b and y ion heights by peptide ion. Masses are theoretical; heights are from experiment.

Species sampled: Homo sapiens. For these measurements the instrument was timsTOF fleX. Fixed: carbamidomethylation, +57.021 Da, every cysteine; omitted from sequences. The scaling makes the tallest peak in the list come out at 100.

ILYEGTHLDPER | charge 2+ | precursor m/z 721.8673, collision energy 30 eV
401.21 53 y_3
516.24 84 y_4
519.28 53 b_4
576.30 96 b_5
677.35 47 b_6
766.38 81 y_6
867.43 19 y_7
927.49 75 b_8
1042.52 72 b_9
1053.50 100 y_9
1216.56 68 y_10

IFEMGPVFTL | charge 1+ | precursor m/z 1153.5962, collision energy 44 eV
390.20 76 b_3
576.34 100 y_5
578.26 39 b_5
633.36 61 y_6
675.32 49 b_6
764.40 81 y_7
774.39 36 b_7
893.44 53 y_8
921.45 76 b_8
1022.50 56 b_9

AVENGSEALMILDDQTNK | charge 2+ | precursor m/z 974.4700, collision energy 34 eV
414.20 39 b_4
490.26 46 y_4
558.25 28 b_6
687.29 72 b_7
720.32 15 y_6
758.33 54 b_8
833.40 56 y_7
871.42 100 b_9
946.48 57 y_8
1002.46 59 b_10
1077.52 99 y_9
1115.54 36 b_11
1228.62 14 b_12

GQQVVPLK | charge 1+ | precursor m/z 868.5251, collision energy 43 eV
314.15 53 b_3
357.25 81 y_3
413.21 100 b_4
456.32 53 y_4
512.28 61 b_5
683.45 60 y_6
722.42 33 b_7

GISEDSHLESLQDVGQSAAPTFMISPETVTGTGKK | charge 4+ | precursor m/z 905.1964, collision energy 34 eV
460.76 20 y_9++
502.21 9 b_5
509.28 22 y_10++
552.80 21 y_11++
584.78 18 b_11++
591.35 6 y_6
609.34 23 y_12++
648.81 36 b_12++
674.86 18 y_13++
706.32 100 b_13++
726.31 9 b_7
748.39 16 y_14++
755.85 80 b_14++
784.37 39 b_15++
791.46 7 y_8
839.39 43 b_8
847.45 62 y_16++
848.39 22 b_16++
882.96 36 y_17++
891.91 36 b_17++
918.48 54 y_18++
927.43 22 b_18++
962.00 74 y_19++
962.95 33 b_19++
968.43 13 b_9
1017.56 17 y_10
1026.03 48 y_20++
1054.54 46 y_21++
1055.46 18 b_10
1104.07 24 y_22++
1104.59 16 y_11
1161.59 12 y_23++
1168.55 19 b_11
1201.05 12 b_23++
1217.67 6 y_12
1225.62 13 y_24++
1296.61 13 b_12
1301.11 16 b_25++
1348.71 13 y_13
1411.63 7 b_13
1495.78 15 y_14
1567.72 10 b_15
1693.88 10 y_16
1695.78 5 b_16